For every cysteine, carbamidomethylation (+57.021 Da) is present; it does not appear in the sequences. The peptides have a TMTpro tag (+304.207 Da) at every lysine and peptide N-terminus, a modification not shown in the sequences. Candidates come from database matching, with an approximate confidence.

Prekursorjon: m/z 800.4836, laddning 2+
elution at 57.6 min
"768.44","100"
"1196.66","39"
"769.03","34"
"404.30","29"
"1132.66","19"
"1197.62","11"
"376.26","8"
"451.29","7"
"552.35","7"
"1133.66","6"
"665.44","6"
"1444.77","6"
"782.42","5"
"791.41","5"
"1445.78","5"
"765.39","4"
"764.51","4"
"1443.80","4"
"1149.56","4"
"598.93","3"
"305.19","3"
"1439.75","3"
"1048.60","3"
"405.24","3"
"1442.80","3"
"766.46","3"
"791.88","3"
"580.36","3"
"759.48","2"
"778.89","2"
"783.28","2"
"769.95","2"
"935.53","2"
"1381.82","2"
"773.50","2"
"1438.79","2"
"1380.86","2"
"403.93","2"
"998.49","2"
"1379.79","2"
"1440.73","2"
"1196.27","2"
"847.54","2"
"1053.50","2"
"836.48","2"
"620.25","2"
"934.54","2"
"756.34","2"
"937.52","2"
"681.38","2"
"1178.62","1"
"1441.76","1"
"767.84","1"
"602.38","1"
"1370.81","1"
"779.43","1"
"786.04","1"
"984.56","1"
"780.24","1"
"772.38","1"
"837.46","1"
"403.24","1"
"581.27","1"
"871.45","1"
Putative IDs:
  VPTSM[+15.9949]VLTK (99%)
Mass error: -2.3 ppm
Matched intensity: 41%
Cleavages seen: 5 of 8
Measured neutral mass: 1598.953 Da
Residues whose order the peaks leave open: P2-M5
Fragment ions: a1 = 376.26, b1 = 404.30, b1 iso1 = 405.24, y1 = 451.29, y2 = 552.35, y8^2+ = 598.93, y3 = 665.44, y4 = 764.51, parent-18^2+ = 791.41, b5 = 836.48, b6 = 935.53, b7 = 1048.60, b8-17 = 1132.66, b8-17 iso1 = 1133.66, b8 = 1149.56, y8 = 1196.66, y8 iso1 = 1197.62

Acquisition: The sample was taken from Homo sapiens. Experimental condition: strain: Ramos; material: cells; extract: streptavidin enrichment of probe-labelled proteins (protein-directed ABPP); method: TMT multiplex, MS3, Orbitrap; multiplexed conditions: DMSO or competitors FWG-1A, FWG-1B, FWG-2A, FWG-2B (50 µM, 3 h) followed by alkyne probes FWG-3A, FWG-3B, FWG-4A, FWG-4B (10 µM, 1 h); fraction: 09. The digestion used trypsin. Fragmented using CID. Expect fragment mass errors of up to 0.5 m/z.